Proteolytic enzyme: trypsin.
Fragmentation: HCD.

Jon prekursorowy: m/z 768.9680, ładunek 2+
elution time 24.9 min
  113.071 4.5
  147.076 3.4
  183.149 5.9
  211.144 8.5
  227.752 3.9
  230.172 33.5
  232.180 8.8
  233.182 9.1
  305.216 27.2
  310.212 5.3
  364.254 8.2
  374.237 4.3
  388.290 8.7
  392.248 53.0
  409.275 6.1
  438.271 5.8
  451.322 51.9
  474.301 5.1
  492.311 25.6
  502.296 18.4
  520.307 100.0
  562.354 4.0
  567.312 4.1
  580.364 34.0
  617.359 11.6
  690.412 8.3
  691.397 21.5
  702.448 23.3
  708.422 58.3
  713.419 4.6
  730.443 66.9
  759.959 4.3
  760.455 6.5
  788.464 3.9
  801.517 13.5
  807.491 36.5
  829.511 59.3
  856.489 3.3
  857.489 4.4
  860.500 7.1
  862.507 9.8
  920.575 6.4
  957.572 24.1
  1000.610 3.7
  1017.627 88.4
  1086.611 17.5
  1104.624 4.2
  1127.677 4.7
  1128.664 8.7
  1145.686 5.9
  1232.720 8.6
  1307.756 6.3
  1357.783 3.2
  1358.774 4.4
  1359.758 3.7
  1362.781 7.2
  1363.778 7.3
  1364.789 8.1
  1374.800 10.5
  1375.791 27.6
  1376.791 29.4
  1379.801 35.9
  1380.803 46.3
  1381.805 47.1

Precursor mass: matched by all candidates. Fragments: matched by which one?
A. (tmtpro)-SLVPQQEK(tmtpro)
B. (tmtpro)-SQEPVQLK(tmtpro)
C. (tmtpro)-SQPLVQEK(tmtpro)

Selected: C, (tmtpro)-SQPLVQEK(tmtpro).

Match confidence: very high
Explained peaks: y1 (451.322), y2 (580.364), y3 (708.422), y4 (807.491), y5 (920.575), y6 (1017.627), y7 (1145.686), b1 (392.248), b2 (520.307), b3 (617.359), b4 (730.443), b5 (829.511), b6 (957.572), b7 (1086.611), y2-18 (562.354), y3-18 (690.412), y3-17 (691.397), y6-17 (1000.610), y7-18 (1127.677), y7-17 (1128.664), b2-18 (502.296), b4-17 (713.419), a1 (364.254), a2 (492.311), a4 (702.448), a5 (801.517), p-18(2+) (759.959), p-17(2+) (760.455), PL-28 internal (183.149), PL internal (211.144), PLV internal (310.212), QPLV internal (438.271), PLVQE internal (567.312), tag ion (305.216)